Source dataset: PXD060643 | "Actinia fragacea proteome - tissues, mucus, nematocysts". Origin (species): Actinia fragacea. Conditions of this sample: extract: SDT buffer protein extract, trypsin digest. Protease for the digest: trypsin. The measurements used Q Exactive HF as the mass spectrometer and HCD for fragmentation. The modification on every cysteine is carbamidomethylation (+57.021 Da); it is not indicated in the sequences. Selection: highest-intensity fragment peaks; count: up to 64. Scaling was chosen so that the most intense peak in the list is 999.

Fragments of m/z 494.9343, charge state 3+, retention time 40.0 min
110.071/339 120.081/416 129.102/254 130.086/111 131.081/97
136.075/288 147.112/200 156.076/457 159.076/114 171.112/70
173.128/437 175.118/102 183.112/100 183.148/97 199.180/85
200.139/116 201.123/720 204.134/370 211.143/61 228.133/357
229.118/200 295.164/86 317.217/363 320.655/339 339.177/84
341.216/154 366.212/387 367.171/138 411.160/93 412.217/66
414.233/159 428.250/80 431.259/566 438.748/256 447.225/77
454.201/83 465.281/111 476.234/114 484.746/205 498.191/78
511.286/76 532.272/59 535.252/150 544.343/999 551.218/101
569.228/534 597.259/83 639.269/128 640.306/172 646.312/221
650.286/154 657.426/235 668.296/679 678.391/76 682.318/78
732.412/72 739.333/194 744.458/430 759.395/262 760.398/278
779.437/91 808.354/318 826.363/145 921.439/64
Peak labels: {"147.112": "y1", "204.134": "y2", "317.217": "y3", "431.259": "y4", "544.343": "y5", "657.426": "y6", "744.458": "y7", "159.076": "b2", "367.171": "b4", "454.201": "b5", "569.228": "b6", "668.296": "b7", "739.333": "b8", "826.363": "b9", "129.102": "y1-18", "130.086": "y1-17", "414.233": "y4-17", "551.218": "b6-18", "650.286": "b7-18", "808.354": "b9-18", "921.439": "b10-18", "131.081": "a2", "339.177": "a4", "640.306": "a7", "171.112": "internal VA", "173.128": "internal SI-28", "183.112": "internal SI-18", "200.139": "internal IN-28", "201.123": "internal SI", "228.133": "internal IN", "341.216": "internal IIN", "411.160": "internal AHSD", "428.250": "internal SIIN", "110.071": "imm(H)"}
Possible peptides: {"ASAHSDVASIINLGK": 0.99}
PTMs: none
Precursor mass error: -1.8 ppm
Share of listed intensity explained: 64%
Bond coverage: 12 of 14
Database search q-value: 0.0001
Order not fixed by the main ion series: A1-S2, A3-H4